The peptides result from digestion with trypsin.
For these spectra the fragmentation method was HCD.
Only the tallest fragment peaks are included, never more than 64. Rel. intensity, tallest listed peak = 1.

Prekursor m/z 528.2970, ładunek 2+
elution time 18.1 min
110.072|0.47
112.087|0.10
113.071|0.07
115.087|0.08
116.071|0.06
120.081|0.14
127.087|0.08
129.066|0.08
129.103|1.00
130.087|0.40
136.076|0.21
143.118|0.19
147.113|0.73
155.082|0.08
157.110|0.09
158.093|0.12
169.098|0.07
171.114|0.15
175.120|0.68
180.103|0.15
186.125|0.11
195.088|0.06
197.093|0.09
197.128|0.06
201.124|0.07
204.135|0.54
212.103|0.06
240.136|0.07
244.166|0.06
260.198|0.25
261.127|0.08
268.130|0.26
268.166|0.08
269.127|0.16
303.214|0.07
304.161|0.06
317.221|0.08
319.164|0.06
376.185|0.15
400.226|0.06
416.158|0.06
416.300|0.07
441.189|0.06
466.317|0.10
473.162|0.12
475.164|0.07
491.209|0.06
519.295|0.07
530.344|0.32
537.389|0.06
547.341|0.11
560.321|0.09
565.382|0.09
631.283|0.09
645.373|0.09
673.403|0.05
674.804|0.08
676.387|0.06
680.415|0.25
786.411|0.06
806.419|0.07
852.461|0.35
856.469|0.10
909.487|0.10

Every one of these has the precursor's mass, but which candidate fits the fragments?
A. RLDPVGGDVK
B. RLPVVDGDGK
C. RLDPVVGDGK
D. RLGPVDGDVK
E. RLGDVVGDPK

Answer B: RLPVVDGDGK. b and y ions with a match: 3 for A, 11 for B, 8 for C, 3 for D and 4 for E.

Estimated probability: 0.99
Peak assignments:
m/z 112.087: R-NH3 immonium
m/z 129.103: y1-H2O
m/z 130.087: y1-NH3
m/z 147.113: y1
m/z 186.125: y2-H2O
m/z 204.135: y2
m/z 319.164: y3
m/z 376.185: y4
m/z 466.317: b4
m/z 491.209: y5
m/z 519.295: precursor-H2O^2
m/z 537.389: a5
m/z 565.382: b5
m/z 680.415: b6
m/z 786.411: y8
m/z 852.461: b8
m/z 909.487: b9